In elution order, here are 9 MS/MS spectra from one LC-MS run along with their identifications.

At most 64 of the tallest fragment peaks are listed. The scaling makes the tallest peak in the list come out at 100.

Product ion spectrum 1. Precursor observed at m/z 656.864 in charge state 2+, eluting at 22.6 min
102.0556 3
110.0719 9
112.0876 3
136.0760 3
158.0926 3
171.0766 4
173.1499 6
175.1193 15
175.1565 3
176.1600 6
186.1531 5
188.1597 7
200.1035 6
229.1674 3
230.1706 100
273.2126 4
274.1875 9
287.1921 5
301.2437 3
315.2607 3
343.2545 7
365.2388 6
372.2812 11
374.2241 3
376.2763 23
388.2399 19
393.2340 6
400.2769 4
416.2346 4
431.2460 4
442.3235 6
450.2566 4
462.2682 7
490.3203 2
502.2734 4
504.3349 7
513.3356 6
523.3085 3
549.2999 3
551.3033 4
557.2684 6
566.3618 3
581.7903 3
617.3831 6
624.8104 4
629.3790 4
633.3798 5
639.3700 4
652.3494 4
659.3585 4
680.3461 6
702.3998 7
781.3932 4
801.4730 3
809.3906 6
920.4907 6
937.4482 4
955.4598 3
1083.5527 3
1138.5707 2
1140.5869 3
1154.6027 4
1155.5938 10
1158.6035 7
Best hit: [+229.1629]-YGTEEQK[+229.1629]
ID confidence: 99%
Chemical formula: C52[13C]8H95N11[15N]2O19; Theoretical neutral mass: 1311.7076 Da; Neutral mass: 1311.713 Da
Peak assignments:
immonium E 102.0556
immonium Y 136.0760
whole tag 230.1706
a_1+ 365.2388
y_1+ 376.2763
b_1+ 393.2340
b_2+ 450.2566
y_2+ 504.3349
a_3+ 523.3085
b_3+ 551.3033
y_3+ 633.3798
a_4+ 652.3494
b_4+ 680.3461
a_5+ 781.3932
b_5+ 809.3906
y_6+ 920.4907
b_6+ 937.4482

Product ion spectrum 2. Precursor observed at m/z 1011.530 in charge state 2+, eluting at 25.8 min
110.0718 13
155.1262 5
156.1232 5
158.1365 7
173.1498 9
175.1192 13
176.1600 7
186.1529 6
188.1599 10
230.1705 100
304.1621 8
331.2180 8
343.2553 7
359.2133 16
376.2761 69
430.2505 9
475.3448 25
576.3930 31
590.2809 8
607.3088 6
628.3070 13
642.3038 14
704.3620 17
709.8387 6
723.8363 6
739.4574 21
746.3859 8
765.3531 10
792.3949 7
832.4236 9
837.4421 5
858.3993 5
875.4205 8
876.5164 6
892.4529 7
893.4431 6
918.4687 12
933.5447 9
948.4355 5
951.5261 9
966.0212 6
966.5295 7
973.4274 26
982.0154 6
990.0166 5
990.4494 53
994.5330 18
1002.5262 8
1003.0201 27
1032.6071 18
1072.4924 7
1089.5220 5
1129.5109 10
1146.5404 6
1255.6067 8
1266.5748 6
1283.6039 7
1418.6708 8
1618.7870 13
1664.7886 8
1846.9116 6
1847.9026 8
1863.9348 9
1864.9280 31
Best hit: [+229.1629]-EAC[+57.0215]REDVGHYTVK[+229.1629]
ID confidence: 99%
Chemical formula: C81[13C]8H142N22[15N]2O27S; Theoretical neutral mass: 2021.0406 Da; Species: Mus musculus; Neutral mass: 2021.045 Da
Peak assignments:
immonium H 110.0718
whole tag 230.1705
a_1+ 331.2180
b_1+ 359.2133
y_1+ 376.2761
b_2+ 430.2505
y_2+ 475.3448
y_3+ 576.3930
b_3+ 590.2809
b_9++ 642.3038
b_10++ 723.8363
y_4+ 739.4574
b_4+ 746.3859
b_11-H2O++ 765.3531
y_12++ 832.4236
b_5-NH3+ 858.3993
b_5+ 875.4205
y_5+ 876.5164
y_6+ 933.5447
b_6-NH3+ 973.4274
b_6+ 990.4494
prec-H2O++ 1002.5262
prec-NH3++ 1003.0201
y_7+ 1032.6071
b_7-NH3+ 1072.4924
b_7+ 1089.5220
b_8-NH3+ 1129.5109
b_8+ 1146.5404
a_9+ 1255.6067
b_9-NH3+ 1266.5748
b_9+ 1283.6039

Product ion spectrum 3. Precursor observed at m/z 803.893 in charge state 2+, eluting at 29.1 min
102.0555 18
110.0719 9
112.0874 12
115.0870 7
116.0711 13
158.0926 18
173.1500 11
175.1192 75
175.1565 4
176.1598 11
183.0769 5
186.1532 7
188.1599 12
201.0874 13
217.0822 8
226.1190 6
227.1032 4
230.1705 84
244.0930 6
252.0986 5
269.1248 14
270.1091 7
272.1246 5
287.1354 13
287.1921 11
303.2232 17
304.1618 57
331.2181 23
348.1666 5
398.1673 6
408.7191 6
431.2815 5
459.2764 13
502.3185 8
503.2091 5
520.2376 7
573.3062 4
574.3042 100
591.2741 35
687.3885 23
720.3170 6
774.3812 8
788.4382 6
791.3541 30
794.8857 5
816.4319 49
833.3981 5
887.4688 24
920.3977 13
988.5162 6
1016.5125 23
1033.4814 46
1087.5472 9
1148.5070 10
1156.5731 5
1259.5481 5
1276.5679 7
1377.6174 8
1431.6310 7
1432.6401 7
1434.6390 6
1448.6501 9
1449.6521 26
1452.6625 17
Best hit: [+229.1629]-TQDIEAEASEER
ID confidence: 99%
Chemical formula: C62[13C]4H108N17[15N]O28; Theoretical neutral mass: 1605.7685 Da; Species: Mus musculus; Neutral mass: 1605.771 Da
Peak assignments:
immonium E 102.0555
immonium R-NH3 112.0874
y_1-NH3+ 158.0926
y_1+ 175.1192
int EA-H2O 183.0769
int EA 201.0874
int SE 217.0822
whole tag 230.1705
int QD 244.0930
int AEA 272.1246
y_2-NH3+ 287.1354
a_1+ 303.2232
y_2+ 304.1618
b_1+ 331.2181
a_2+ 431.2815
b_2+ 459.2764
y_4-NH3+ 503.2091
y_4+ 520.2376
b_3+ 574.3042
y_5+ 591.2741
b_4+ 687.3885
y_6+ 720.3170
a_5+ 788.4382
y_7+ 791.3541
prec-H2O++ 794.8857
b_5+ 816.4319
b_6+ 887.4688
y_8+ 920.3977
a_7+ 988.5162
b_7+ 1016.5125
y_9+ 1033.4814
b_8+ 1087.5472
y_10+ 1148.5070
b_9-H2O+ 1156.5731
y_11-NH3+ 1259.5481
y_11+ 1276.5679

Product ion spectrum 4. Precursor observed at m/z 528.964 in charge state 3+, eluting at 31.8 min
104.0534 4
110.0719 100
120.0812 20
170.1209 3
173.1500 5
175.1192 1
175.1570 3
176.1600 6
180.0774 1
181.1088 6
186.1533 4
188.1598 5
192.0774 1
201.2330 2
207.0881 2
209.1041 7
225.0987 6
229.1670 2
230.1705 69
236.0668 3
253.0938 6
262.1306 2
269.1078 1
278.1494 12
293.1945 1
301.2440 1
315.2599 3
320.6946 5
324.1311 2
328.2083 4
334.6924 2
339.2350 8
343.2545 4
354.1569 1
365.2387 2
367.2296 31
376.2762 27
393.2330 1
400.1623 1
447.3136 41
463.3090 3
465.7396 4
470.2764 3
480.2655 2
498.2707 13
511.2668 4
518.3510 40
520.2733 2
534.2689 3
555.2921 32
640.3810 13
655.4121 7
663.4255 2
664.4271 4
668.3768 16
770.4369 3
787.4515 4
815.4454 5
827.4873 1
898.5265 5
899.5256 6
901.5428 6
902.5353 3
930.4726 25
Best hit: [+229.1629]-HMGLFDHAAK[+229.1629]
ID confidence: 99%
Chemical formula: C66[13C]8H115N17[15N]2O17S; Theoretical neutral mass: 1583.8648 Da; Species: Mus musculus; Neutral mass: 1583.870 Da
Peak assignments:
immonium M 104.0534
immonium H 110.0719
immonium F 120.0812
int HA-CO 181.1088
int HA 209.1041
int DH-CO 225.0987
whole tag 230.1705
int DH 253.0938
b_3++ 278.1494
int DHA 324.1311
y_4++ 328.2083
b_4++ 334.6924
a_1+ 339.2350
b_1+ 367.2296
y_1+ 376.2762
int FDH 400.1623
y_2+ 447.3136
b_6++ 465.7396
a_2+ 470.2764
b_2+ 498.2707
y_3+ 518.3510
b_7++ 534.2689
b_3+ 555.2921
a_4+ 640.3810
y_4+ 655.4121
b_4+ 668.3768
y_5+ 770.4369
a_5+ 787.4515
b_5+ 815.4454
b_6+ 930.4726

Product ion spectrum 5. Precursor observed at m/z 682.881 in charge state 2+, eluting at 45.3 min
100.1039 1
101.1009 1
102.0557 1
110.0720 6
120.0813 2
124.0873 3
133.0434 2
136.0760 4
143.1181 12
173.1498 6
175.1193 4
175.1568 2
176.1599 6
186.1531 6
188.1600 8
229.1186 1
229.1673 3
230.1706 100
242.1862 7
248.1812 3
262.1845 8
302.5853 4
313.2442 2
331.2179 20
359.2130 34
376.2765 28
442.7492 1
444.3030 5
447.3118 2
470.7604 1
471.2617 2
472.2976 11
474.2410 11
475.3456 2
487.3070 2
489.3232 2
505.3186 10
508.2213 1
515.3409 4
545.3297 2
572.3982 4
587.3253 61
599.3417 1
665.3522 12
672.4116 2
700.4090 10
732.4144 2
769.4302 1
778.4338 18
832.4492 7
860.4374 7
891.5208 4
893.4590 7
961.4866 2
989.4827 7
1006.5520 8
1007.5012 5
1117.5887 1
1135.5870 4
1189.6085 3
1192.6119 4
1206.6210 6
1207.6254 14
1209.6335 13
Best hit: [+229.1629]-ELDLC[+57.0215]EK[+229.1629]
ID confidence: 99%
Chemical formula: C53[13C]8H103N11[15N]2O19S; Theoretical neutral mass: 1363.7423 Da; Species: Mus musculus; Neutral mass: 1363.747 Da
Peak assignments:
immonium E 102.0557
immonium C(cam) 133.0434
int LD 229.1186
whole tag 230.1706
a_1+ 331.2179
b_1+ 359.2130
y_1+ 376.2765
a_2+ 444.3030
b_2+ 472.2976
y_2-H2O+ 487.3070
y_2+ 505.3186
b_3+ 587.3253
y_3+ 665.3522
a_4+ 672.4116
b_4+ 700.4090
y_4+ 778.4338
a_5+ 832.4492
b_5+ 860.4374
y_5+ 893.4590
a_6+ 961.4866
b_6+ 989.4827
y_6+ 1006.5520

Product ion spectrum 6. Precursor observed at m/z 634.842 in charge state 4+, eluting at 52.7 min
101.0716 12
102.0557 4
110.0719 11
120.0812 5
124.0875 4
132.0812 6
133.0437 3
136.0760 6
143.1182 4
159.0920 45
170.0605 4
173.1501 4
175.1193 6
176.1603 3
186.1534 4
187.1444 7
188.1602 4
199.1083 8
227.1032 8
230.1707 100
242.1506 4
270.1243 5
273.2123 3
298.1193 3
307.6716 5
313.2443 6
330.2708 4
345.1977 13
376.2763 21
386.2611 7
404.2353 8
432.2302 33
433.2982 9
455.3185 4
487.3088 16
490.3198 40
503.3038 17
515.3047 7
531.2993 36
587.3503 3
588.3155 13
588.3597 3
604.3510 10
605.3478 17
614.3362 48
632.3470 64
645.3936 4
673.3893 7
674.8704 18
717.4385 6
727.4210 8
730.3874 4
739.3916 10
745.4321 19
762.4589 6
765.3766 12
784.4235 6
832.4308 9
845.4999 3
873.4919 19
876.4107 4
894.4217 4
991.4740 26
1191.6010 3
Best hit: [+229.1629]-DSVTLQWEK[+229.1629]PEC[+57.0215]DGGK[+229.1629]
ID confidence: 99%
Chemical formula: C102[13C]12H181N24[15N]3O35S; Theoretical neutral mass: 2535.3248 Da; Species: Mus musculus; Neutral mass: 2535.339 Da
Peak assignments:
immonium Q 101.0716
immonium E 102.0557
immonium C(cam) 133.0437
immonium W 159.0920
int PE-CO 199.1083
int PE 227.1032
whole tag 230.1707
int LQ 242.1506
b_1+ 345.1977
y_1+ 376.2763
a_2+ 404.2353
b_2+ 432.2302
y_2+ 433.2982
int K[+229.1629]P 455.3185
int EK[+229.1629] 487.3088
y_3+ 490.3198
a_3+ 503.3038
b_3+ 531.2993
y_4-NH3+ 588.3155
a_4+ 604.3510
y_4+ 605.3478
b_4-H2O+ 614.3362
b_4+ 632.3470
int WEK[+229.1629] 673.3893
y_8++ 674.8704
a_5+ 717.4385
b_5-H2O+ 727.4210
y_9-H2O++ 730.3874
y_9++ 739.3916
b_5+ 745.4321
y_5+ 765.3766
y_10++ 832.4308
a_6+ 845.4999
b_6+ 873.4919
y_6-H2O+ 876.4107
y_6+ 894.4217
y_7+ 991.4740

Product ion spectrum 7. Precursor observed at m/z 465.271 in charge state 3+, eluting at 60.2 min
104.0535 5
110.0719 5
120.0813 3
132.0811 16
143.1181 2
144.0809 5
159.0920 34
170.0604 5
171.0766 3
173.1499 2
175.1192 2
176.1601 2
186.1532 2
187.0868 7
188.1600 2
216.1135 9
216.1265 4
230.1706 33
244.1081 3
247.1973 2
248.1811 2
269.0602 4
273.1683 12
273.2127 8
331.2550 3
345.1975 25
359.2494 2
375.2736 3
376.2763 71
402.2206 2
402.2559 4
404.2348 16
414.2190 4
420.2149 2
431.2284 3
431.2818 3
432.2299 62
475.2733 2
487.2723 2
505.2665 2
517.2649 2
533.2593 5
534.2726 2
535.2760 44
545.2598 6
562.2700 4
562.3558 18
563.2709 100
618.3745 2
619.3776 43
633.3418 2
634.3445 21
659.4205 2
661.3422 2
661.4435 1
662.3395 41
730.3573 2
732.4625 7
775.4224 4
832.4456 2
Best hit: [+229.1629]-DSMVLGWK[+229.1629]
ID confidence: 99%
Chemical formula: C58[13C]8H106N12[15N]2O16S; Theoretical neutral mass: 1392.7841 Da; Species: Mus musculus; Neutral mass: 1392.791 Da
Peak assignments:
immonium M 104.0535
immonium W 159.0920
int GW-CO 216.1135
whole tag 230.1706
int GW 244.1081
y_2-NH3++ 273.1683
b_1+ 345.1975
y_1-NH3+ 359.2494
y_1+ 376.2763
a_2+ 404.2348
b_2-H2O+ 414.2190
b_2+ 432.2299
a_3+ 535.2760
b_3-H2O+ 545.2598
y_2+ 562.3558
b_3+ 563.2709
y_3+ 619.3776
a_4+ 634.3445
b_4+ 662.3395
y_4+ 732.4625
b_5+ 775.4224
b_6+ 832.4456

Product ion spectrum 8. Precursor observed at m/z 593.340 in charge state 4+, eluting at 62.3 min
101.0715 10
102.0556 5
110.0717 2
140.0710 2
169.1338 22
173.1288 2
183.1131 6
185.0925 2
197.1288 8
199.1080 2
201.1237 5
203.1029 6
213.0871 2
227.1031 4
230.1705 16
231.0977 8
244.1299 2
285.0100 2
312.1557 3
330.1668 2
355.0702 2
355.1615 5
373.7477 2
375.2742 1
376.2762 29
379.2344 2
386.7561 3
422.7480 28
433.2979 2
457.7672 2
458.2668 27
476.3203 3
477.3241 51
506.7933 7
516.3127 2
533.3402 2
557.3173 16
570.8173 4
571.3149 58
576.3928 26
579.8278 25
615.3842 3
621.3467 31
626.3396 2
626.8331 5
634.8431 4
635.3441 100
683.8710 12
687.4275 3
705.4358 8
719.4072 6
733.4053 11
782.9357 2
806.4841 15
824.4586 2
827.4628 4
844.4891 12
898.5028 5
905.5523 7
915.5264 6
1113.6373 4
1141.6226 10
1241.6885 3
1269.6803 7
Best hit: [+229.1629]-FRVPDAPEQPVVTEVTK[+229.1629]
ID confidence: 90%
Chemical formula: C102[13C]8H178N24[15N]2O31; Theoretical neutral mass: 2369.3360 Da; Species: Mus musculus; Neutral mass: 2369.331 Da
Peak assignments:
immonium Q 101.0715
immonium E 102.0556
int VP-CO 169.1338
int VT-CO 173.1288
int VT-H2O 183.1131
int PD-CO 185.0925
int VP 197.1288
int PE-CO 199.1080
int VT 201.1237
int TE-CO 203.1029
int PD 213.0871
int PE 227.1031
whole tag 230.1705
int TE 231.0977
int VPD 312.1557
int VTE 330.1668
int PEQ 355.1615
y_1+ 376.2762
b_5++ 422.7480
b_6++ 458.2668
y_2+ 477.3241
b_7++ 506.7933
b_2-NH3+ 516.3127
b_2+ 533.3402
b_8++ 571.3149
y_3+ 576.3928
b_3-NH3+ 615.3842
b_9-H2O++ 626.3396
b_9-NH3++ 626.8331
b_9++ 635.3441
b_10++ 683.8710
y_4-H2O+ 687.4275
y_4+ 705.4358
y_11-H2O++ 719.4072
b_11++ 733.4053
b_12++ 782.9357
y_5+ 806.4841
b_13-H2O++ 824.4586
b_5-NH3+ 827.4628
b_5+ 844.4891
b_6-NH3+ 898.5028
y_6+ 905.5523
b_6+ 915.5264
b_8+ 1141.6226
a_9+ 1241.6885
b_9+ 1269.6803

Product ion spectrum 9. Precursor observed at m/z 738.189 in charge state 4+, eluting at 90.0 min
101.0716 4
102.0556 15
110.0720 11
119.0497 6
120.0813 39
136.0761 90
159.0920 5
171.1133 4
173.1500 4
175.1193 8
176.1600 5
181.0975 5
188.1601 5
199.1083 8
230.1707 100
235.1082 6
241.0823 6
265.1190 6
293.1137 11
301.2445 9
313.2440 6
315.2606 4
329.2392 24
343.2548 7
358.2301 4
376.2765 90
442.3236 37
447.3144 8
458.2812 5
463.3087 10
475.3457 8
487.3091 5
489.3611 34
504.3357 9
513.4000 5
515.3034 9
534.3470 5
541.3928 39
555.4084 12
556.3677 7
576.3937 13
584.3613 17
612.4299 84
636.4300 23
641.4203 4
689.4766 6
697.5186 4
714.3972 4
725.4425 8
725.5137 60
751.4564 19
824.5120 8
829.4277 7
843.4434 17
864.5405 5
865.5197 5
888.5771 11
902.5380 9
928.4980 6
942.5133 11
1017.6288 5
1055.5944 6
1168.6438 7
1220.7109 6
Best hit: [+229.1629]-VLVALYEEPEK[+229.1629]PTSALDFLK[+229.1629]
ID confidence: 99%
Chemical formula: C130[13C]12H228N25[15N]3O38; Theoretical neutral mass: 2948.7083 Da; Species: Mus musculus; Neutral mass: 2948.727 Da
Peak assignments:
immonium E 102.0556
immonium F 120.0813
immonium Y 136.0761
int VA 171.1133
int PT-H2O 181.0975
int PT 199.1083
whole tag 230.1707
int YE-CO 265.1190
int YE 293.1137
a_1+ 301.2445
b_1+ 329.2392
y_1+ 376.2765
b_2+ 442.3236
int EK[+229.1629] 487.3091
y_2+ 489.3611
a_3+ 513.4000
b_3+ 541.3928
int K[+229.1629]PT 556.3677
int PEK[+229.1629] 584.3613
b_4+ 612.4299
y_3+ 636.4300
a_5+ 697.5186
b_5+ 725.5137
y_4+ 751.4564
y_5+ 864.5405
b_11++ 865.5197
b_6+ 888.5771
y_12++ 902.5380
b_7+ 1017.6288
y_9+ 1220.7109

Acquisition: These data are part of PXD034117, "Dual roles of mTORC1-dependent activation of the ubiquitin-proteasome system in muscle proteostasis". Sample organism: Mus musculus. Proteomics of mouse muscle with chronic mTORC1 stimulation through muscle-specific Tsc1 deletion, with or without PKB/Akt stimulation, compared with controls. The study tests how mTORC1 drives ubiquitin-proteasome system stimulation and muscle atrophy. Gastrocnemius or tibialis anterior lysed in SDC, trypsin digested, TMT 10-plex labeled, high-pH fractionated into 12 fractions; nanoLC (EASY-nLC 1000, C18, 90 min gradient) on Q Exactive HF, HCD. Experimental condition: material: skeletal muscle. The digest was prepared with trypsin. Which instrument? Q Exactive HF.